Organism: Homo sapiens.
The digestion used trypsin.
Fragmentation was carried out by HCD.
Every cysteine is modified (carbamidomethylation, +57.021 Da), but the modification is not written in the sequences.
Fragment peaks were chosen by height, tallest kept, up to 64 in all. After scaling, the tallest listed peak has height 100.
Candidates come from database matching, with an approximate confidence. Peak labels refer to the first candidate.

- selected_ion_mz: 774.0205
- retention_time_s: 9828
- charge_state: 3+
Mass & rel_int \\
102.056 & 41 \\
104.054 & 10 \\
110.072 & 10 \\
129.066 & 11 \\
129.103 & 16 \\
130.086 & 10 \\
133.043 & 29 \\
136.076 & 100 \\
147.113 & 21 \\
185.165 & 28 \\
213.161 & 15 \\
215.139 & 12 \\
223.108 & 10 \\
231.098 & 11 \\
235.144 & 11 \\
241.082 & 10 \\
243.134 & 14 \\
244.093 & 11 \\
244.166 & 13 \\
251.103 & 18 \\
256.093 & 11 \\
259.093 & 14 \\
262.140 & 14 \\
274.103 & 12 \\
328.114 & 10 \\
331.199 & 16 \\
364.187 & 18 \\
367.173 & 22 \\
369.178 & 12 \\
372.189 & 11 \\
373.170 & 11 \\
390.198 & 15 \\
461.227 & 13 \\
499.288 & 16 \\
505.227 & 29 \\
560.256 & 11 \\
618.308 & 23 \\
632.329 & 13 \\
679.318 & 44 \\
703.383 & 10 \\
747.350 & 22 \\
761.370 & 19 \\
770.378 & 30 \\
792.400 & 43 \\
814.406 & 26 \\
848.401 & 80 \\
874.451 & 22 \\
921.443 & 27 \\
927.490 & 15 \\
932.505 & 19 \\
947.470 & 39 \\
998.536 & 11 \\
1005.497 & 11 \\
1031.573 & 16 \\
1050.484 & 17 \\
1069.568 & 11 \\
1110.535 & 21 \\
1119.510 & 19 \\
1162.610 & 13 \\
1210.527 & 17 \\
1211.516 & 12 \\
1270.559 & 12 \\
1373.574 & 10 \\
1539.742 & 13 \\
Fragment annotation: y(1) (147.113); y(2) (262.140); y(3) (390.198); y(4) (505.227); y(5) (618.308); y(6) (747.350); y(7) (848.401); y(8) (947.470); y(9) (1110.535); y(10) (1270.559); b(3) (367.173); b(7) (679.318); b(8) (792.400); b(9) (921.443); b(9)++ (461.227); b(10) (1050.484); b(11) (1210.527); b(12) (1373.574); y(1)-H2O (129.103); y(1)-NH3 (130.086); y(3)-H2O (372.189); y(3)-NH3 (373.170); int. GA (129.066); int. LE-CO (215.139); int. TE (231.098); int. EE-H2O (241.082); int. LE (243.134); int. DQ (244.093); int. EE (259.093); int. YVT (364.187); imm E (102.056); imm H (110.072); imm C(cam) (133.043); imm Y (136.076)
Call: (carb)-VHSPSGALEECYVTEIDQDK, 0.99
Elemental formula: C97H150N26O38S; Intensity explained: 64%; Cleavages seen: 14 of 19; From protein: Filamin-A (FLNA, P21333); Measured neutral mass: 2319.040 Da